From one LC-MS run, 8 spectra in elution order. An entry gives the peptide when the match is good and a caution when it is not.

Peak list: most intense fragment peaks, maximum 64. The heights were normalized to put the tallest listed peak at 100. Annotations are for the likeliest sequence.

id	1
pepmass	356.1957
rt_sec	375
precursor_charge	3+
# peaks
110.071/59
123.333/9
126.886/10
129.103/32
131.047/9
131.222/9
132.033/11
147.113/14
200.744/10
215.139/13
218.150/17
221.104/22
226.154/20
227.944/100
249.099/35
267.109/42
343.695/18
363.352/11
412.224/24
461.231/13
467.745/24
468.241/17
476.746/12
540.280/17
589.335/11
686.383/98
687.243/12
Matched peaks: y1 +K at 147.113 | y2 +A at 218.150 | y4 +NE at 461.231 | y5 +K at 589.335 | y6 +P at 686.383 | y6^2 at 343.695 | y7^2 +H at 412.224 | y8^2 +E at 476.746 | y1-18 at 129.103 | y8-18^2 at 467.745 | a2 at 215.139 | int(PK) at 226.154 | int(EH-18) at 249.099 | int(EH) at 267.109 | int(PKNEA) at 540.280 | Imm-H at 110.071
Best candidate: LEHPKNEAK isolated at M+1 (high)

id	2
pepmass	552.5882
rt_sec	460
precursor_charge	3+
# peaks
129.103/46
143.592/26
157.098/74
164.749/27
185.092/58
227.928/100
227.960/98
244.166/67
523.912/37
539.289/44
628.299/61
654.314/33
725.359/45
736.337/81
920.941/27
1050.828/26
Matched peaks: y2 +PK at 244.166 | y5 +GTH at 539.289 | y6 +N(+0.98) at 654.314 | y7 +A at 725.359 | y12^2 at 628.299 | y14^2 +SE at 736.337 | b2 +SP at 185.092 | y1-18 at 129.103 | a2 at 157.098
Best candidate: SPSEGTDEKAN(+0.98)GTHPK (fairly high)

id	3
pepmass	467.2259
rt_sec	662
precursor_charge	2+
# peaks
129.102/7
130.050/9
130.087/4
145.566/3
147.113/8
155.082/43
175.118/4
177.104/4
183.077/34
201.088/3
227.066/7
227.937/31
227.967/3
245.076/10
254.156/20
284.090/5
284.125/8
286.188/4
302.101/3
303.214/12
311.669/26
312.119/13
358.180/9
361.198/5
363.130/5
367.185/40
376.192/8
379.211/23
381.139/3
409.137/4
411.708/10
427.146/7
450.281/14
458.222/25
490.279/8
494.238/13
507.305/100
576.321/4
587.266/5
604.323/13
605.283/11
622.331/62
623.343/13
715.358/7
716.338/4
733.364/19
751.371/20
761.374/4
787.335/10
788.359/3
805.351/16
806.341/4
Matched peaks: -
Best candidate: unassigned

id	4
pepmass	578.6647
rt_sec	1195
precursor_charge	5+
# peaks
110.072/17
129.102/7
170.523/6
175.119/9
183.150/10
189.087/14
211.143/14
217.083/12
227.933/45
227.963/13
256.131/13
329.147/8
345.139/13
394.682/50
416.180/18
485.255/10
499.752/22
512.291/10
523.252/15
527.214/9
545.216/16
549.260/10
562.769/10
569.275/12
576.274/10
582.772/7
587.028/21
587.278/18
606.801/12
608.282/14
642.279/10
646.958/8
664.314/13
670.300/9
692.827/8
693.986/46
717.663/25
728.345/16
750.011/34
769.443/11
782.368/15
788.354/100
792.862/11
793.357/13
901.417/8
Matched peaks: y1 +R at 175.119 | y4 +SHL at 512.291 | y6 +EK at 769.443 | y8^2 +EA at 485.255 | y10^2 +QN(+0.98) at 606.801 | y11^2 +D at 664.314 | y12^2 +G at 692.827 | y13^2 +A at 728.345 | y14^2 +E at 792.862 | y16^3 +TH at 608.282 | y18^3 +AD at 670.300 | y19^3 +A at 693.986 | y20^3 +A at 717.663 | y21^3 +P at 750.011 | y22^3 +P at 782.368 | b2 +SE at 217.083 | b3 +Q at 345.139 | b4 +A at 416.180 | b5 +E at 545.216 | b6 +P at 642.279 | b5-18 at 527.214 | a2 at 189.087 | int(EQA) at 329.147 | int(PPAAAD) at 523.252 | Imm-H at 110.072 | y14^2 13C at 793.357
Best candidate: SEQAEPPAAADTHEAGDQN(+0.98)EAEKSHLR (medium) or SEQAEPPAAADTHEAGDQ(+0.98)NEAEKSHLR (very low)
The peaks do not settle the modification site.

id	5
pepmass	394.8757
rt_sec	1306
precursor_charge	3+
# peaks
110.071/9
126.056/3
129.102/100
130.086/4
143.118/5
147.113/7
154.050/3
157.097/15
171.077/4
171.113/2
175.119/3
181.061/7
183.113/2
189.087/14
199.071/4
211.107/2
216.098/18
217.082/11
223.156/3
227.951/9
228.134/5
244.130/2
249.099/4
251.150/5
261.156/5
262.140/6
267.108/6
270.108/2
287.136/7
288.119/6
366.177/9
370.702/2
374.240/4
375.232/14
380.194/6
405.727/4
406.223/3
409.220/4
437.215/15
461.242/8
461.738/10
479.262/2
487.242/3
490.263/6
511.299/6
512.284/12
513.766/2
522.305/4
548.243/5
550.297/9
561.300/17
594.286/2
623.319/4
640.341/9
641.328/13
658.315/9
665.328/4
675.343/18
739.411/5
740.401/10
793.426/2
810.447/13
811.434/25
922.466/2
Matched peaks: y1 +K at 147.113 | y2 +N(+0.98) at 262.140 | y4 +HI at 512.284 | y5 +E at 641.328 | y6 +V at 740.401 | y6^2 at 370.702 | y7 +A at 811.434 | y7^2 at 406.223 | y9^2 +SQ at 513.766 | b2 +GV at 157.097 | b3 +S at 244.130 | b9^2 at 461.242 | y1-17 at 130.086 | y5-18 at 623.319 | y7-18 at 793.426 | y8-17 at 922.466 | y8-17^2 at 461.738 | a2 at 129.102 | int(AV-28) at 143.118 | int(AV) at 171.113 | int(SQ) at 216.098 | int(HI-28) at 223.156 | int(EH-18) at 249.099 | int(HI) at 251.150 | int(EH) at 267.108 | int(SQA) at 287.136 | int(VEH) at 366.177 | int(EHI) at 380.194 | int(AVEH) at 437.215 | int(VEHI) at 479.262 | Imm-H at 110.071
Best candidate: GVSQAVEHIN(+0.98)K (fairly high)

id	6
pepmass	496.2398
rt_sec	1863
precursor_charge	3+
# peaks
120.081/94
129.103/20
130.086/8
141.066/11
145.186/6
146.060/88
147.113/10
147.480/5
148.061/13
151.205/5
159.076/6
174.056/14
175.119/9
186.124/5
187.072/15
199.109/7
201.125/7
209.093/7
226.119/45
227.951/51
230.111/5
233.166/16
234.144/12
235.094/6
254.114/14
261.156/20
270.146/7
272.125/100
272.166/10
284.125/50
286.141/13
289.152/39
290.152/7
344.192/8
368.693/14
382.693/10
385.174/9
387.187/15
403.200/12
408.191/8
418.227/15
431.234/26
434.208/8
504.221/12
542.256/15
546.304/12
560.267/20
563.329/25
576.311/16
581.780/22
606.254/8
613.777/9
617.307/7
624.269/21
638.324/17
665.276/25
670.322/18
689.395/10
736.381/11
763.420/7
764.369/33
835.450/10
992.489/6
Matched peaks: y1 +K at 147.113 | y4 +M(+15.99)GG at 408.191 | y6 +ES at 624.269 | y11^2 at 670.322 | b2 +FL at 261.156 | b4 +RE at 546.304 | b5 +W(+31.99) at 764.369 | b5^2 at 382.693 | b7 +VE at 992.489 | b9^2 +SM(+15.99) at 613.777 | y1-18 at 129.103 | y1-17 at 130.086 | y2-18 at 186.124 | y4-64 at 344.192 | y6-64 at 560.267 | y6-18 at 606.254 | y11-64^2 at 638.324 | a2 at 233.166 | a5 at 736.381 | int(REW(+31.99)) at 504.221 | int(LREW(+31.99)) at 617.307 | Imm-F at 120.081
Best candidate: FLREW(+31.99)VESM(+15.99)GGK (fairly high)

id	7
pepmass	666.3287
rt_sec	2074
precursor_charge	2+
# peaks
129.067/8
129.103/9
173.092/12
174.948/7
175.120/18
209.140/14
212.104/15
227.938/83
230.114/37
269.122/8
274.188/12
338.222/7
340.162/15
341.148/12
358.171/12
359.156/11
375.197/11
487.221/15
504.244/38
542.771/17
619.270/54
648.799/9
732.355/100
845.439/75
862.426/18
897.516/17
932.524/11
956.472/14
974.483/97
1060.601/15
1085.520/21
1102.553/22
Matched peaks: y1 +R at 175.120 | y3 +AE at 375.197 | y4 +E at 504.244 | y5 +D at 619.270 | y6 +L at 732.355 | y7 +I at 845.439 | y8 +Q(+0.98) at 974.483 | y9 +Q at 1102.553 | b2 +GA at 129.067 | b3 +T at 230.114 | b4 +Q at 358.171 | b5 +Q(+0.98) at 487.221 | y8-18 at 956.472 | y9-17 at 1085.520 | y9-18^2 at 542.771 | b3-18 at 212.104 | b4-18 at 340.162 | b4-17 at 341.148 | int(AT) at 173.092 | int(TQQ(+0.98)) at 359.156
Best candidate: GATQQ(+0.98)ILDEAER (high)

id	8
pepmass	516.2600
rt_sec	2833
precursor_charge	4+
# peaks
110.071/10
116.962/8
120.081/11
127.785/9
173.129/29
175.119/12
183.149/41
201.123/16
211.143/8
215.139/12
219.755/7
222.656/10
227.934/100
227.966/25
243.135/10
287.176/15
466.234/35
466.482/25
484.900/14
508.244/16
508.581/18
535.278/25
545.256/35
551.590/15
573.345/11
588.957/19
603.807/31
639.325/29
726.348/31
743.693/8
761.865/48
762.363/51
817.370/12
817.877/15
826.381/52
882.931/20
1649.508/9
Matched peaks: y1 +R at 175.119 | y3^2 +LR at 222.656 | y4 +E at 573.345 | y4^2 at 287.176 | y8^2 at 535.278 | y9^2 +H at 603.807 | y10^2 +A at 639.325 | y11^2 +C(+71.04) at 726.348 | y12^2 +A at 761.865 | y12^3 at 508.244 | y13^2 +E at 826.381 | y14^2 +L at 882.931 | y14^3 at 588.957 | y15^4 +P at 466.234 | b2 +LS at 201.123 | y13-17^2 at 817.877 | a2 at 173.129 | int(PL-28) at 183.149 | int(PL) at 211.143 | int(LE-28) at 215.139 | int(LE) at 243.135 | Imm-H at 110.071 | Imm-F at 120.081 | y15^4 13C at 466.482 | y12^3 13C at 508.581 | y12^2 13C at 762.363
Best candidate: LSPLEAC(+71.04)AHSFFDELRR (fairly high)

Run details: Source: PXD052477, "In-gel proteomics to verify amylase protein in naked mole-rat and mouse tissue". Species in the dataset: Mus musculus and Heterocephalus glaber. Conditions of this sample: extract: in-gel tryptic digest. Protein cleavage by trypsin. Run on Orbitrap Exploris 480, fragmented with HCD.